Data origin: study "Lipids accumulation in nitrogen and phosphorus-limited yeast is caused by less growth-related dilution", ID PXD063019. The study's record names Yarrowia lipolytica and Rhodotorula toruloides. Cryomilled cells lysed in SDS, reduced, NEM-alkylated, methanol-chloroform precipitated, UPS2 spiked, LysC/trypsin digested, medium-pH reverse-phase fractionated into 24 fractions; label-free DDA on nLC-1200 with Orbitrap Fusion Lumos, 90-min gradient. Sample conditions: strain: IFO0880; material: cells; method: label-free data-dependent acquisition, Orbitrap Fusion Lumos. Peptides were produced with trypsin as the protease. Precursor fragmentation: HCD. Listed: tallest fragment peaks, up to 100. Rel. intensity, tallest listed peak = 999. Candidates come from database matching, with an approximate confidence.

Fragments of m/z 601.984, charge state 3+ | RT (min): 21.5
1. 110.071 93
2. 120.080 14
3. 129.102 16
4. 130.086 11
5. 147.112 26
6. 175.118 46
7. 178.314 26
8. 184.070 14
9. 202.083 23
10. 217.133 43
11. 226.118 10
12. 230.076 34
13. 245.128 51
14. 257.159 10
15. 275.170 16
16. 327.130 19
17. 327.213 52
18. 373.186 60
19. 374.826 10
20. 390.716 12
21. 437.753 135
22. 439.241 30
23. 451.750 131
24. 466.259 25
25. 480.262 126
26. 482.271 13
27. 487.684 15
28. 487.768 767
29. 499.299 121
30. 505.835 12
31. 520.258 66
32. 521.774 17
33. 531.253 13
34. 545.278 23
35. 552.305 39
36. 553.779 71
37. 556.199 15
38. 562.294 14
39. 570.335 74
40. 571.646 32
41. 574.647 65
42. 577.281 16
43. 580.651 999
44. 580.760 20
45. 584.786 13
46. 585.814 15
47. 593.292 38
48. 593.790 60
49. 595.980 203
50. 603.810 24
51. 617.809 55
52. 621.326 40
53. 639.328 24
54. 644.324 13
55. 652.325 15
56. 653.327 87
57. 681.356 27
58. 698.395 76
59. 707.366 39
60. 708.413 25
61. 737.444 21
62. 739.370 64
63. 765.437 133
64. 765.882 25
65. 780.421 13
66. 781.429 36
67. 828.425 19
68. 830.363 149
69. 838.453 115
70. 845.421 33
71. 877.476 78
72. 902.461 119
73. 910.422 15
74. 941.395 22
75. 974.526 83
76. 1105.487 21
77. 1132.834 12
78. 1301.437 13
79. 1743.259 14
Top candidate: VARPAGVGGHGM[Oxidation]QAPQVR [high, 99%]
Modifications: oxidation on M12
Formula: C75H126N28O22S
Calculated monoisotopic mass: 1802.9322 Da
Cleavages seen: 11 of 17
Observed mass: 1802.930 Da
Residues whose order the peaks leave open: V1-R3, P4-V7, P15-Q16
Peak annotations: 175.118 y1, 499.299 y4, 570.335 y5, 698.395 y6, 845.421 y7, 520.258 y9++, 577.281 y11++, 739.370 y15++, 327.213 b3, 708.413 b8, 765.437 b9, 451.750 b10++, 480.262 b11++, 553.779 b12++, 617.809 b13++, 653.327 b14++, 765.882 b16++, 257.159 y2-NH3, 482.271 y4-NH3, 781.429 y7-CH4SO, 838.453 y8-CH4SO, 545.278 y11-CH4SO++, 707.366 y15-CH4SO++, 644.324 b14-H2O++, 737.444 a9, 580.651 p-CH4SO+++, 595.980 p-H2O+++, 226.118 internal-PAG, 110.071 immonium H